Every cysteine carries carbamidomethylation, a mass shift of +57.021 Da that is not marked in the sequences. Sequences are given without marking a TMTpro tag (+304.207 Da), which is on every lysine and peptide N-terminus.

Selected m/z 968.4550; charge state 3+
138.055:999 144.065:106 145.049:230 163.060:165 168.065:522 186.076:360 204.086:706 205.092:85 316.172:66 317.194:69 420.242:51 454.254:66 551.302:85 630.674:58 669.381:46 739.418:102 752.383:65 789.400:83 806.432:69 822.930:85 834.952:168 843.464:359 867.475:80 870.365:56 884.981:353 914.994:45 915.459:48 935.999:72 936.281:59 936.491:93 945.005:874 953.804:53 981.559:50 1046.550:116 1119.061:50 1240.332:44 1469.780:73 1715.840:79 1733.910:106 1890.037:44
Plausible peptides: {"DN[+1216.4229]ATLQATLHAAR at M+1": "90%"}
Elemental formula: C111[13C]7H197N23[15N]2O58; Intensity explained: 64%; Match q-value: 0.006; From protein: Laminin subunit alpha-5 (LAMA5, O15230); Location: 2422-2434; Protein's organism: Homo sapiens; Observed mass: 2902.343 Da (M+1 peak)
Peaks accounted for:
ion	m/z
y3	317.19
y4	454.25
y7	739.42
y8	867.48
b1	420.24
ox HexNAc fragment	138.06
ox HexNAc fragment	144.07
ox HexNAc-2H2O	168.07
ox HexNAc-H2O	186.08
ox HexNAc	204.09
Y0²⁺	843.46
Y1²⁺	945.01
Y2²⁺	1046.55

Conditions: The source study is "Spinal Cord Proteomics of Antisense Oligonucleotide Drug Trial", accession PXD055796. Sample organism: Homo sapiens. Proteins were cut into peptides with trypsin. Acquisition details: instrument Orbitrap Astral, fragmentation HCD.